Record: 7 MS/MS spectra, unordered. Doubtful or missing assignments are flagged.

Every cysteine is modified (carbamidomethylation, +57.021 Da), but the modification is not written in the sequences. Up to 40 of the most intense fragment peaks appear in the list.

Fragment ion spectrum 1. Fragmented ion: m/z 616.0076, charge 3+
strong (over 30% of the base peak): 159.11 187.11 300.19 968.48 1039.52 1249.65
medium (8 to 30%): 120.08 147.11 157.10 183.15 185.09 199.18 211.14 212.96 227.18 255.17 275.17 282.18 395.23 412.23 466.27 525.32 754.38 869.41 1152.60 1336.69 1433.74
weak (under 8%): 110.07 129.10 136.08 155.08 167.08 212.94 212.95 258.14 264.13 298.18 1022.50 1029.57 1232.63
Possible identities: none found

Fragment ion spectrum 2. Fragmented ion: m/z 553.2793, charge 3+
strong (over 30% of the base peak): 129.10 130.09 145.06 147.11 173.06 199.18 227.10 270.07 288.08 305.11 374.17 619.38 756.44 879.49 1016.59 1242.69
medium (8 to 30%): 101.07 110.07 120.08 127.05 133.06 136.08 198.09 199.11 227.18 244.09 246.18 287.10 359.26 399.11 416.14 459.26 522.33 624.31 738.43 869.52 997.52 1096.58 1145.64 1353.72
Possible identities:
1. N[Deamidated]GDQPEFIHPYIVK (0.95)
Order not fixed by the main ion series: N1-G2
Fragment ions: 619.38 (y5), 1242.69 (y10), 173.06 (b2), 147.11 (y1), 288.08 (b3), 1016.59 (y8), 756.44 (y6), 227.10 (internal-PE), 270.07 (b3-H2O), 145.06 (a2), 374.17 (internal-PEF), 129.10 (y1-H2O), 130.09 (y1-NH3), 624.31 (internal-PEFIH), 136.08 (imm(Y)), 199.11 (internal-PE-CO), 244.09 (internal-DQ), 110.07 (imm(H)), 101.07 (imm(Q)), 869.52 (y7), 246.18 (y2), 1353.72 (y11-NH3), 416.14 (b4), 399.11 (b4-NH3), 522.33 (y4), 120.08 (imm(F)), 1145.64 (y9), 359.26 (y3)

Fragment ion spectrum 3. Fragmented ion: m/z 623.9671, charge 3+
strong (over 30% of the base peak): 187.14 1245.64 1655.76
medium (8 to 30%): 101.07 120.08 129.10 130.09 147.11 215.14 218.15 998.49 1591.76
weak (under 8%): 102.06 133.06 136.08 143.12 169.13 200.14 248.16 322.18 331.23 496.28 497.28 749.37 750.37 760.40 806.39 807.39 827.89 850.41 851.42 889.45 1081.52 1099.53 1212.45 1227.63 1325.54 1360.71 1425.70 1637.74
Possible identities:
1. TLN[Deamidated]DM[Oxidation]RQ[Deamidated]EYEQLIAK (0.35)
2. TLN[Deamidated]DM[Oxidation]RQEYEQ[Deamidated]LIAK (0.30)
3. TLNDM[Oxidation]RQ[Deamidated]EYEQ[Deamidated]LIAK (0.05)
Fragment ions (first sequence): 187.14 (a2), 1655.76 (y13), 147.11 (y1), 129.10 (y1-H2O), 215.14 (b2), 1591.76 (y13-CH4SO), 218.15 (y2), 130.09 (y1-NH3), 101.07 (imm(Q)), 136.08 (imm(Y)), 1425.70 (y11), 331.23 (y3), 200.14 (y2-H2O), 102.06 (imm(E)), 1637.74 (y13-H2O)

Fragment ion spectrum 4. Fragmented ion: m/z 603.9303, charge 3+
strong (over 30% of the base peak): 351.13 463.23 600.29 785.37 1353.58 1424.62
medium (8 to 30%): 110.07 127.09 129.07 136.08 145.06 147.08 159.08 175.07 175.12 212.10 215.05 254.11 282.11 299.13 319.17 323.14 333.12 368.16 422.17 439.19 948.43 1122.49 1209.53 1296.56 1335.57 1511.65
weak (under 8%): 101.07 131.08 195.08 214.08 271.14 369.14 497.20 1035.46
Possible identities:
1. [Delta:H(2)C(2)]-QGSSAGSSSSYGQHGSGSR (0.75)
Fragment ions: 1353.58 (y14), 600.29 (y6), 785.37 (y8), 463.23 (y5), 1424.62 (y15), 110.07 (imm(H)), 299.13 (b3), 136.08 (imm(Y)), 212.10 (b2), 1296.56 (y13), 1209.53 (y12), 948.43 (y9), 368.16 (b4-H2O), 1122.49 (y11), 147.08 (internal-SS-CO), 439.19 (b5-H2O), 282.11 (b3-NH3), 1335.57 (y14-H2O), 127.09 (a1), 145.06 (internal-GS), 159.08 (internal-SA), 175.07 (internal-SS), 1511.65 (y16), 175.12 (y1), 129.07 (internal-AG), 319.17 (y3), 101.07 (imm(Q)), 1035.46 (y10), 369.14 (b4-NH3), 271.14 (a3), 497.20 (b6-NH3), 131.08 (internal-SA-CO), 195.08 (b2-NH3)

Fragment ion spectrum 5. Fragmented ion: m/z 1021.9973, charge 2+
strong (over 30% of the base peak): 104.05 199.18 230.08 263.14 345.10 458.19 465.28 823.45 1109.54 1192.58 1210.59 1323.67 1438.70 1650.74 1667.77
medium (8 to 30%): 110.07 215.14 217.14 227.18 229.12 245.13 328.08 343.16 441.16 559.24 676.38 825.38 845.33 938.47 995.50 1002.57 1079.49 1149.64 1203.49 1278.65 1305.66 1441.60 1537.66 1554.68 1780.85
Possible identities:
1. MFDGIIRNIECWHVPR (0.35)
Fragment ions: 1210.59 (y9), 1192.58 (y9-H2O), 104.05 (imm(M)), 110.07 (imm(H)), 1079.49 (y8-NH3)

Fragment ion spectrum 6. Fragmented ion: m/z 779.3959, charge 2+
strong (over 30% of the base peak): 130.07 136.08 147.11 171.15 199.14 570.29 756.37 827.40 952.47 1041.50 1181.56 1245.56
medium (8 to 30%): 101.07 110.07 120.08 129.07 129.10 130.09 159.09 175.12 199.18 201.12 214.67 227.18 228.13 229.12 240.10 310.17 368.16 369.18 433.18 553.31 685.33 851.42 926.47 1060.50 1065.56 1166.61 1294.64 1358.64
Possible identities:
1. DLYTLTDEGYVIR (0.90)
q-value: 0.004 | Order not fixed by the main ion series: D1-L2, D7-I12
Fragment ions: 136.08 (imm(Y)), 952.47 (y8), 175.12 (y1), 201.12 (a2), 1166.61 (y10), 1065.56 (y9), 229.12 (b2), 851.42 (y7)

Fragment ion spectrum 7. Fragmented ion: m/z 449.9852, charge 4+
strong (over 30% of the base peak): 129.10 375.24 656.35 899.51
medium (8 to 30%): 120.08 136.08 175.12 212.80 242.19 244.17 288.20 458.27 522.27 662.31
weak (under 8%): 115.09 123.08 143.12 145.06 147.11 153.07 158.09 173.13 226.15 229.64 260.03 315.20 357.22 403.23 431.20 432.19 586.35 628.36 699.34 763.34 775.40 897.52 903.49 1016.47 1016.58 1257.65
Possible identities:
1. LKTDKPYGIN[Deamidated]GSM[Oxidation]SLR (0.90)
Order not fixed by the main ion series: L1-K2, T3-K5, P6-G8, N10-S12
Fragment ions: 375.24 (y3), 175.12 (y1), 242.19 (b2), 522.27 (y4), 288.20 (y2), 458.27 (y4-CH4SO), 136.08 (imm(Y)), 357.22 (y3-H2O), 763.34 (y7-H2O), 1016.58 (b9), 1257.65 (b12-H2O), 903.49 (b8), 158.09 (y1-NH3), 586.35 (b5)

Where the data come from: The sample was obtained from Nicotiana benthamiana. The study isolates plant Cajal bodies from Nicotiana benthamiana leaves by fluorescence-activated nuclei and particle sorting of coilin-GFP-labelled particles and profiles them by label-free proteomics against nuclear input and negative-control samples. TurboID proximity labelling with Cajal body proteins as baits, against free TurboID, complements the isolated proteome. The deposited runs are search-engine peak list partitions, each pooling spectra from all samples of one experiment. Proteolysis was carried out with trypsin. Processing: isotope clusters collapsed and converted to charge 1; other peaks left as measured.